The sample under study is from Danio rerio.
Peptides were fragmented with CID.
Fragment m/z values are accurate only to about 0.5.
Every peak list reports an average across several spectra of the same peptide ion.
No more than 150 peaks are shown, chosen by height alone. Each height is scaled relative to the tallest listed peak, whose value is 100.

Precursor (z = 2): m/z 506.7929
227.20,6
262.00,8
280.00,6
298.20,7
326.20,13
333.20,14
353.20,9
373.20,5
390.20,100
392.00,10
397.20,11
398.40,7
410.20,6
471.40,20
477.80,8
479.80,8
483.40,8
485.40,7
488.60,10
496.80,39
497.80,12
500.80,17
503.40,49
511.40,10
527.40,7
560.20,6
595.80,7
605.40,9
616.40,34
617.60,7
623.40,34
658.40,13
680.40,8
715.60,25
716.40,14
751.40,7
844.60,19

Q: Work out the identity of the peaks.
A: 333.20 y3, 390.20 y4, 503.40 y5, 616.40 y6, 715.60 y7, 844.60 y8, 471.40 y9 2+, 298.20 b3, 397.20 b4, 623.40 b6, 680.40 b7, 751.40 b8, 373.20 y4-NH3, 485.40 y5-H2O, 280.00 b3-H2O, 605.40 b6-H2O, 617.60 y6 13C, 716.40 y7 13C

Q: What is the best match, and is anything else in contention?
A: APEVLLGASR
Match confidence: 99%

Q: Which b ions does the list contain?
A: b3, b4, b6, b7 and b8.